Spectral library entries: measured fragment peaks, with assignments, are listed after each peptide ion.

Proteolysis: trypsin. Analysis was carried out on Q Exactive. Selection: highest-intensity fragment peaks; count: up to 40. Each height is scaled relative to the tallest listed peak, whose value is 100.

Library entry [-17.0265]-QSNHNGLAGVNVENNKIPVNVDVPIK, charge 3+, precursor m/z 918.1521
129.10 51 y1-H2O
130.09 13 y1-NH3
147.11 34 y1
169.13 13 internal PV-CO
183.15 30 internal IP-CO
197.13 17 internal PV
211.14 20 internal IP
214.12 18 internal VN
226.12 17
243.14 10 internal NK
260.20 10 y2
311.17 26 internal PVN
329.15 13 internal NVD
357.25 100 y3
410.24 15 internal PVNV
422.18 28 a4
434.17 13
450.17 21 b4
456.32 36 y4
508.25 14
525.27 61 internal PVNVD
564.21 24 b5
565.20 13
621.24 22 b6
622.22 10
624.34 31 internal PVNVDV
706.32 13 a7
734.32 24 b7
735.31 16
805.36 25 b8
806.35 17
862.37 19 b9
878.42 12 b17-NH3(2+)
961.44 21 b10
980.58 91 y9
1075.49 20 b11
1076.48 22
1093.66 17 y10
1174.56 13 b12
1304.59 10
ID confidence: 0.99